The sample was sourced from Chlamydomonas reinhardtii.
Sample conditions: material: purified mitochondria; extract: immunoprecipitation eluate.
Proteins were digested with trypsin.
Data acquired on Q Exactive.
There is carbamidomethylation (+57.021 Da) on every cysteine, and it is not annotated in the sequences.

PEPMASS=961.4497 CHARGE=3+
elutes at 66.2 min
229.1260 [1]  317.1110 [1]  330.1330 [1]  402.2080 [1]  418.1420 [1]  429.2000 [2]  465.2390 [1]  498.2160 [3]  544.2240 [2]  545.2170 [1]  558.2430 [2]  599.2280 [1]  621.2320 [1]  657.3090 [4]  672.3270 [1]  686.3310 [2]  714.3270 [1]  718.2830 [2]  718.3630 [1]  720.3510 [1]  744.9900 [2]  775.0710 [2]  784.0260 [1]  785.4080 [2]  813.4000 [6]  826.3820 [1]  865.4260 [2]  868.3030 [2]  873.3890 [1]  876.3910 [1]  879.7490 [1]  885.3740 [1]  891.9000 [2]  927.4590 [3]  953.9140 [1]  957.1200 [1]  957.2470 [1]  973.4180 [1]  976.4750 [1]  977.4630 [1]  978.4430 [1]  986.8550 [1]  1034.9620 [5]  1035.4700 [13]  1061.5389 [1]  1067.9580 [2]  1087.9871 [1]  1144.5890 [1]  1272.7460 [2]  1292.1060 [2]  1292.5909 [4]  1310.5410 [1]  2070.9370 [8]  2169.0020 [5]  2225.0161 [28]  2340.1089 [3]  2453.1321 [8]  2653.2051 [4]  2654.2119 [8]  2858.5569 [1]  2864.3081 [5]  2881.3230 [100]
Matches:
1. VEAEDVGVYYCAN(+0.98)LQELPYTFGGGTK as its M+1 isotope | tentative, 45%
2. VEAEDVGVYYCANLQ(+0.98)ELPYTFGGGTK as its M+1 isotope | doubtful, 10%
Precursor neutral mass: 2881.327 Da (M+1 peak)
Peak assignments, assuming the first:
429.20  b4
544.22  b5
927.46  y9
2453.13  y22
2653.21  y24
2654.21  y24 M+1
2881.32  prec